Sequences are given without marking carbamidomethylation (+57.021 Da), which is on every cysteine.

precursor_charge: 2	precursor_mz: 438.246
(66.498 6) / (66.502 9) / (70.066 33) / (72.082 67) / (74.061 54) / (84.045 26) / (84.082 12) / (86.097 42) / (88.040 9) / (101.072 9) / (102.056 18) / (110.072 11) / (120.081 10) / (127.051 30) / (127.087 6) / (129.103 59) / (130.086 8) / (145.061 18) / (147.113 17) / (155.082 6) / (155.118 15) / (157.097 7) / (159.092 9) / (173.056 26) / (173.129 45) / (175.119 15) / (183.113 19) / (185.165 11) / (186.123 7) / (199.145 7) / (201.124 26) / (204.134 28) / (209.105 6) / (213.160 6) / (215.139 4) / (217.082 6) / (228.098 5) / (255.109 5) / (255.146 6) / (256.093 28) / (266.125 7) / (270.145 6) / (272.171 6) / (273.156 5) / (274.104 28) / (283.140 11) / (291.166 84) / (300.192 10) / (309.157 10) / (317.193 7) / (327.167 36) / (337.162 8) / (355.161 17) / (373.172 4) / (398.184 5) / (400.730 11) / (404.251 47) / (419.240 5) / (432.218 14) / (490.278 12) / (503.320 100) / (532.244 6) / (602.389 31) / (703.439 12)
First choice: GDTVVISGK
Est. probability: 0.99
Could also be: nothing close
Mods: none; Elemental formula: C37H66N10O14; Explained intensity: 69%; Taxon: Paracoccus denitrificans; Measured neutral mass: 874.477 Da; Order not fixed by the main ion series: G1-D2
What each peak is: y1 = 147.113 | y2 = 204.134 | y3 = 291.166 | y4 = 404.251 | y5 = 503.320 | y6 = 602.389 | y7 = 703.439 | b2 = 173.056 | b3 = 274.104 | b4 = 373.172 | y1-H2O = 129.103 | y1-NH3 = 130.086 | y2-H2O = 186.123 | y3-H2O = 273.156 | y8-H2O 2+ = 400.730 | b3-H2O = 256.093 | b4-H2O = 355.161 | a2 = 145.061 | int. TV-CO = 173.129 | int. TV-H2O = 183.113 | int. VI-CO = 185.165 | int. VV = 199.145 | int. TV = 201.124 | int. VI = 213.160 | int. DT = 217.082 | int. TVV = 300.192 | V immonium = 72.082 | T immonium = 74.061 | K-NH3 immonium = 84.082 | L/I immonium = 86.097 | D immonium = 88.040

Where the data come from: The sample under study is from Paracoccus denitrificans PD1222. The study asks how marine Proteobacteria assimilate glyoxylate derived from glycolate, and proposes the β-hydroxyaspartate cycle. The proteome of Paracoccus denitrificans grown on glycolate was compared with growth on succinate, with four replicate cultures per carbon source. Conditions of this sample: strain: PD1222; material: cells; time: mid-exponential phase; extract: SDS lysate, tryptic peptides (SP3). The proteins were cleaved with trypsin. What were the spectra measured on? Q Exactive.